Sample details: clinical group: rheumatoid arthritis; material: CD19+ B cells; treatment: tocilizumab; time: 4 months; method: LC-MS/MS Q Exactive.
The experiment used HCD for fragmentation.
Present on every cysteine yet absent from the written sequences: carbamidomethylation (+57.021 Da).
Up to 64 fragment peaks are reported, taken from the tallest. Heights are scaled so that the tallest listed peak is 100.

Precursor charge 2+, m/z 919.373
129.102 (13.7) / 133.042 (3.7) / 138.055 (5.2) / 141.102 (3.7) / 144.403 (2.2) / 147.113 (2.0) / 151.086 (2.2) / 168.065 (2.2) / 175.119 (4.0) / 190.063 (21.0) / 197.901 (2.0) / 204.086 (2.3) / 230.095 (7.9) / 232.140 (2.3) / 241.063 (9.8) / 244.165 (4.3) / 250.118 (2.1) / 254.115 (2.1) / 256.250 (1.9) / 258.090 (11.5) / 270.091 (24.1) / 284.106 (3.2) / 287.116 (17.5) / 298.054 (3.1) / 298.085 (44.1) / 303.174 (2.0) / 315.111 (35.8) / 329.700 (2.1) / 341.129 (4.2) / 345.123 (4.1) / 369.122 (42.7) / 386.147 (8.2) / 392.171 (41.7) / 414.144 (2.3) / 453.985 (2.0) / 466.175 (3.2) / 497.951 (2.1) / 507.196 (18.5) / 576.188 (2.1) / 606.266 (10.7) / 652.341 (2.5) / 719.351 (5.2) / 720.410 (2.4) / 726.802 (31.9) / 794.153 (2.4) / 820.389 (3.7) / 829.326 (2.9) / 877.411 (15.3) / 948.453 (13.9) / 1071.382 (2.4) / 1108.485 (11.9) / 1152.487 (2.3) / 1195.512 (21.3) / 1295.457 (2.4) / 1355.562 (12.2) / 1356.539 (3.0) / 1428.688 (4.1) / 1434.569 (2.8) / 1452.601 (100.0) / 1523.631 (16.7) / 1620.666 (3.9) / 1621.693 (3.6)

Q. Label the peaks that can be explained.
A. 175.119: y1 +R; 232.140: y2 +G; 392.171: y3 +C; 507.196: y4 +D; 606.266: y5 +V; 719.351: y6 +L; 820.389: y7 +T; 877.411: y8 +G; 948.453: y9 +A; 1108.485: y10 +C; 1195.512: y11 +S; 1355.562: y12 +C; 1452.601: y13 +P; 726.802: y13(2+); 1523.631: y14 +A; 315.111: b3 +GCP; 386.147: b4 +A; 190.063: a2; 287.116: a3; 230.095: int. CP-CO; 258.090: int. CP; 345.123: int. PCS; 576.188: int. PCSCA; 133.042: imm(C(cam))

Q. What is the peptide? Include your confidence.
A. GCPAPCSCAGTLVDCGR - confident

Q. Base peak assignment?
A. m/z 1452.601 is assigned as y13, that is, the last 13 residues (PCSCAGTLVDCGR), charge 1+.

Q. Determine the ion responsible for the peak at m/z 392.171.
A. The annotation at m/z 392.171 is y3, which stands for the last 3 residues (CGR), charge 1+.